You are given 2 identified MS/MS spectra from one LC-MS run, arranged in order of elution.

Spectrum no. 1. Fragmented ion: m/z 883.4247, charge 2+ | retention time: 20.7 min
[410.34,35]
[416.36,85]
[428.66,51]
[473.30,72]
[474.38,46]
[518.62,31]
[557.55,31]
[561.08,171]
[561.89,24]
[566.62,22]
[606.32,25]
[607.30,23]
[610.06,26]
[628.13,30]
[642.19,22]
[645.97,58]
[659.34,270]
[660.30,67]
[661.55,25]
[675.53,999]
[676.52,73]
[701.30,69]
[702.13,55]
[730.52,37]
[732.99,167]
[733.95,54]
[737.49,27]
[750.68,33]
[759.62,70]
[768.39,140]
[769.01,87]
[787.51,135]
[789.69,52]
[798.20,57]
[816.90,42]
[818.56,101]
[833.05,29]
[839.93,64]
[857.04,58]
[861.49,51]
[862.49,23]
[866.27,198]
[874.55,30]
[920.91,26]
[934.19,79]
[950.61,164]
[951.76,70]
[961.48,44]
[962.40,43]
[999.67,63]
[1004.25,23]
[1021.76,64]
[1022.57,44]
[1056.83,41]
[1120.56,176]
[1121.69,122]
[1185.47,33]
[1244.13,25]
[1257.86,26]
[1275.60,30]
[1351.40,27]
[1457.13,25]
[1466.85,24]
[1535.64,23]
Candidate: TEAN[+0.9840]GGDVAYKGEGQLR
Match confidence: 0.98
Elemental formula: C73H116N22O29
Precursor error: +4.0 ppm
Residues whose order the peaks leave open: G5-D7, V8-A9, G12-E13, Q15-R17
Fragment annotation:
[410.34,35] (unknown)
[416.36,85] (y3+)
[428.66,51] (unknown)
[473.30,72] (y4+)
[474.38,46] (unknown)
[518.62,31] (unknown)
[557.55,31] (unknown)
[561.08,171] (y10++)
[561.89,24] (unknown)
[566.62,22] (unknown)
[606.32,25] (unknown)
[607.30,23] (unknown)
[610.06,26] (unknown)
[628.13,30] (b7-H2O+)
[642.19,22] (unknown)
[645.97,58] (unknown)
[659.34,270] (y6+)
[660.30,67] (y6+ isotope)
[661.55,25] (unknown)
[675.53,999] (y13++)
[676.52,73] (unknown)
[701.30,69] (unknown)
[702.13,55] (unknown)
[730.52,37] (unknown)
[732.99,167] (y14++)
[733.95,54] (unknown)
[737.49,27] (unknown)
[750.68,33] (unknown)
[759.62,70] (unknown)
[768.39,140] (y15++)
[769.01,87] (unknown)
[787.51,135] (y7+)
[789.69,52] (unknown)
[798.20,57] (unknown)
[816.90,42] (unknown)
[818.56,101] (unknown)
[833.05,29] (y16++)
[839.93,64] (unknown)
[857.04,58] (unknown)
[861.49,51] (unknown)
[862.49,23] (unknown)
[866.27,198] (unknown)
[874.55,30] (parent-H2O++)
[920.91,26] (unknown)
[934.19,79] (unknown)
[950.61,164] (y8+)
[951.76,70] (y8+ isotope)
[961.48,44] (b10-H2O+)
[962.40,43] (unknown)
[999.67,63] (unknown)
[1004.25,23] (unknown)
[1021.76,64] (unknown)
[1022.57,44] (unknown)
[1056.83,41] (unknown)
[1120.56,176] (y10+)
[1121.69,122] (y10+ isotope)
[1185.47,33] (unknown)
[1244.13,25] (unknown)
[1257.86,26] (unknown)
[1275.60,30] (unknown)
[1351.40,27] (unknown)
[1457.13,25] (unknown)
[1466.85,24] (unknown)
[1535.64,23] (y15+)

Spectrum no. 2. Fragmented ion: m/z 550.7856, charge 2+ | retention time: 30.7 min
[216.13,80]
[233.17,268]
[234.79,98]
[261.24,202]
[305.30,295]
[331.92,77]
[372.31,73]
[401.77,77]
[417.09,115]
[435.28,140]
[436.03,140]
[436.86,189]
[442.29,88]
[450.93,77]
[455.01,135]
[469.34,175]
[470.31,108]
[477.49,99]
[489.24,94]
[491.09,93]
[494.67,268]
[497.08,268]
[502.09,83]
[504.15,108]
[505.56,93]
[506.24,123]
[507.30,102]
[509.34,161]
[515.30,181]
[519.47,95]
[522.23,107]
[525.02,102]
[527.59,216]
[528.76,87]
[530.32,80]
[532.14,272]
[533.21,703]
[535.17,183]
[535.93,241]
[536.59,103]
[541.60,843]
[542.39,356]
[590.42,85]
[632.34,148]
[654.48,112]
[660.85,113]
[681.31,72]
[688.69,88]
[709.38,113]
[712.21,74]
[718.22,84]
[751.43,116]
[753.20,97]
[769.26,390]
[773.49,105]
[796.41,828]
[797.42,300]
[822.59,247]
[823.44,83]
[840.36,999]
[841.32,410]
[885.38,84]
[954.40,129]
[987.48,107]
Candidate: LFADIVDASK with a sodium ion in place of a proton (+21.982 Da) (unlocalised)
Match confidence: 0.90
Fragment annotation:
[216.13,80] (y2-H2O+)
[233.17,268] (a2+)
[234.79,98] (unknown)
[261.24,202] (b2+)
[305.30,295] (y3+)
[331.92,77] (unknown)
[372.31,73] (unknown)
[401.77,77] (unknown)
[417.09,115] (unknown)
[435.28,140] (unknown)
[436.03,140] (unknown)
[436.86,189] (unknown)
[442.29,88] (unknown)
[450.93,77] (unknown)
[455.01,135] (unknown)
[469.34,175] (b4+)
[470.31,108] (unknown)
[477.49,99] (unknown)
[489.24,94] (unknown)
[491.09,93] (unknown)
[494.67,268] (unknown)
[497.08,268] (unknown)
[502.09,83] (unknown)
[504.15,108] (unknown)
[505.56,93] (unknown)
[506.24,123] (unknown)
[507.30,102] (unknown)
[509.34,161] (unknown)
[515.30,181] (unknown)
[519.47,95] (y5+)
[522.23,107] (unknown)
[525.02,102] (unknown)
[527.59,216] (unknown)
[528.76,87] (unknown)
[530.32,80] (unknown)
[532.14,272] (unknown)
[533.21,703] (unknown)
[535.17,183] (unknown)
[535.93,241] (unknown)
[536.59,103] (unknown)
[541.60,843] (parent-H2O++)
[542.39,356] (unknown)
[590.42,85] (unknown)
[632.34,148] (y6+)
[654.48,112] (unknown)
[660.85,113] (unknown)
[681.31,72] (b6+)
[688.69,88] (unknown)
[709.38,113] (unknown)
[712.21,74] (unknown)
[718.22,84] (unknown)
[751.43,116] (y7-H2O+)
[753.20,97] (unknown)
[769.26,390] (y7+)
[773.49,105] (unknown)
[796.41,828] (b7+)
[797.42,300] (b7+ isotope)
[822.59,247] (unknown)
[823.44,83] (unknown)
[840.36,999] (y8+)
[841.32,410] (y8+ isotope)
[885.38,84] (unknown)
[954.40,129] (b9+)
[987.48,107] (y9+)

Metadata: Origin (species): Trypanosoma brucei. Sample details: material: cell lysate; treatment: affinity pull-down with TbUMSBP2 bait; extract: high-salt eluate, SDS-PAGE gel band, tryptic digest. The proteins underwent trypsin digestion. For these measurements the instrument was LTQ Orbitrap and fragmentation was done by CID. Fragment tolerance: 0.5 m/z.